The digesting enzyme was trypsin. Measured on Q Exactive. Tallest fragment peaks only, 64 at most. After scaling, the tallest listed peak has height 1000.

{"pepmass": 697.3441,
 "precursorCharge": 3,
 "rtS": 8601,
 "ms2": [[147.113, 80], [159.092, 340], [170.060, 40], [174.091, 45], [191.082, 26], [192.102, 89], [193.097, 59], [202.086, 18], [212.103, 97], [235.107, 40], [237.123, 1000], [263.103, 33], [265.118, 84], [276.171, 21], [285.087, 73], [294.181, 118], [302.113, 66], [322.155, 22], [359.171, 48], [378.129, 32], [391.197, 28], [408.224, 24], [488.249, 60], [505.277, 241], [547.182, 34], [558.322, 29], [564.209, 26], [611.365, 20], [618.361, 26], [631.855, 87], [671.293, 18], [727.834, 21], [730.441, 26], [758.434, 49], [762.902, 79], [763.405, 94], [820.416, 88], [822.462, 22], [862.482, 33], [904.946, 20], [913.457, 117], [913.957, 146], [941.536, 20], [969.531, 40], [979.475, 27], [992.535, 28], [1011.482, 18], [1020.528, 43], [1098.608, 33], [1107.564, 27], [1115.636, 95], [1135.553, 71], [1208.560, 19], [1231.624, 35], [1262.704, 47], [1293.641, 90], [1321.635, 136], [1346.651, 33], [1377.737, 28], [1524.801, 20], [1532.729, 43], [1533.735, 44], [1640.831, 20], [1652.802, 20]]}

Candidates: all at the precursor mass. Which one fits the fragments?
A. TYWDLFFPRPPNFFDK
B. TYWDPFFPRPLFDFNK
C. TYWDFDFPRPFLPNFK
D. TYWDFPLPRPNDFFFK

Answer: C
Ion types: b and y; matched: 7 for A, 7 for B, 16 for C and 8 for D.

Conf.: 99%
Assignments: y_1 at 147.113 | y_2 at 294.181 | y_3 at 408.224 | y_4 at 505.277 | y_5 at 618.361 | y_7 at 862.482 | y_9 at 1115.636 | y_9^2 at 558.322 | y_10 at 1262.704 | y_10^2 at 631.855 | y_11 at 1377.737 | y_12 at 1524.801 | y_12^2 at 762.902 | y_13^2 at 820.416 | y_14^2 at 913.457 | b_2 at 265.118 | y_2-H2O at 276.171 | y_3-NH3 at 391.197 | y_4-NH3 at 488.249 | y_9-NH3 at 1098.608 | y_14-NH3^2 at 904.946 | b_11-H2O^2 at 727.834 | a_2 at 237.123 | int(PN) at 212.103 | int(DF-CO) at 235.107 | int(DF) at 263.103 | int(WD) at 302.113 | int(PNF) at 359.171 | int(DFD) at 378.129 | int(WDFD) at 564.209 | int(PRPFL) at 611.365 | imm(W) at 159.092 | y_12^2 isotope at 763.405 | y_14^2 isotope at 913.957